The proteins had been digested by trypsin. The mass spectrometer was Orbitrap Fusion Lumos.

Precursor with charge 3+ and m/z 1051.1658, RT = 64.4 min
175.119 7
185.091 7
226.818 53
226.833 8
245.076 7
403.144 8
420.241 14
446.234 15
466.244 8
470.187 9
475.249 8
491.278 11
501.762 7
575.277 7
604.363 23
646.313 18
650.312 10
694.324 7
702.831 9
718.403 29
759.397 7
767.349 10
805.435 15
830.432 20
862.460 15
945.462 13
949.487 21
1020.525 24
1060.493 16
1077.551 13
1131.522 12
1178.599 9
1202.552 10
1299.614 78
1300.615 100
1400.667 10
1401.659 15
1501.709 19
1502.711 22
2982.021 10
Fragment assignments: 175.119 y1 +R; 446.234 y4 +AAE; 575.277 y5 +E; 646.313 y6 +A; 759.397 y7 +I; 830.432 y8 +A; 945.462 y9 +N(+0.98); 1060.493 y10 +D; 1131.522 y11 +A; 1202.552 y12 +A; 1299.614 y13 +P; 650.312 y13(2+); 1400.667 y14 +T; 1501.709 y15 +T; 420.241 b1 +(+304.21)-D; 491.278 b2 +A; 604.363 b3 +L; 718.403 b4 +N; 805.435 b5 +S; 862.460 b6 +G; 949.487 b7 +S; 1020.525 b8 +A; 1077.551 b9 +G; 1178.599 b10 +T; 245.076 internal ED; 403.144 internal GTED; 470.187 internal PAADN(+0.98); 1300.615 y13 13C; 1401.659 y14 13C; 1502.711 y15 13C
Likeliest peptide: (+304.21)-DALNSGSAGTEDEVTTPAADN(+0.98)AIAEAAER
Estimated confidence: 99%
Mods: a TMTpro tag on the N-terminus and deamidation on N21
Calculated mass: 3150.4761 Da
Mass error: -0.2 ppm
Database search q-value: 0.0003
Neutral mass: 3150.476 Da